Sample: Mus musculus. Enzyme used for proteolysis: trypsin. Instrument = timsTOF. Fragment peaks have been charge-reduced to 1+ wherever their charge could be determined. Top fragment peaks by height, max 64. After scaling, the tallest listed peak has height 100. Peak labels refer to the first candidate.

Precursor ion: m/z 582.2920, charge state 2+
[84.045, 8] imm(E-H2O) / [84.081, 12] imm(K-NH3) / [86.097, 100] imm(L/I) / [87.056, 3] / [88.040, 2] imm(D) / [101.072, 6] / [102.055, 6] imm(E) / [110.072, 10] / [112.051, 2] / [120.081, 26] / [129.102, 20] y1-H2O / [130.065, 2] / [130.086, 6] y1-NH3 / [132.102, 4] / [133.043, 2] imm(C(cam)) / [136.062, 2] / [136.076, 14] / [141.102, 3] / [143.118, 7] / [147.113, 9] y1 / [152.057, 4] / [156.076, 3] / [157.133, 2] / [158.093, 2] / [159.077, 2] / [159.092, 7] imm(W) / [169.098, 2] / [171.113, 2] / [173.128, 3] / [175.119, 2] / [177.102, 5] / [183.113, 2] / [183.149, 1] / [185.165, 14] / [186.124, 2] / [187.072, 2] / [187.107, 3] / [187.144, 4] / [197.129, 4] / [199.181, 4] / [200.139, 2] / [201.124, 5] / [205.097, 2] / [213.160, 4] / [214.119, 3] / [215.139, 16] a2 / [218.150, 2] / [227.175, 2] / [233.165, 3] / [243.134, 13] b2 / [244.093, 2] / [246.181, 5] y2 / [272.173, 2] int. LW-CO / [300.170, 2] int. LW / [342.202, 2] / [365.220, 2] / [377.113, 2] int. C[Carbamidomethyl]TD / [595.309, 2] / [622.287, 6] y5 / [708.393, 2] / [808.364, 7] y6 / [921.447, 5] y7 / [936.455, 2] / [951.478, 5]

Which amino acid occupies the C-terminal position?
Lysine [K].

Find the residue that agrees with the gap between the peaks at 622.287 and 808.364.
That is a gap of 186.077, so it matches tryptophan (W) (residue mass 186.079).

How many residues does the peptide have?
Its length is 9 residues.

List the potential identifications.
LELWC[Carbamidomethyl]TDVK
Confidence in the match: confident, 99%

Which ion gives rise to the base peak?
The peak at m/z 86.097 is the ion imm(L/I), which here means the immonium ion of leucine or isoleucine.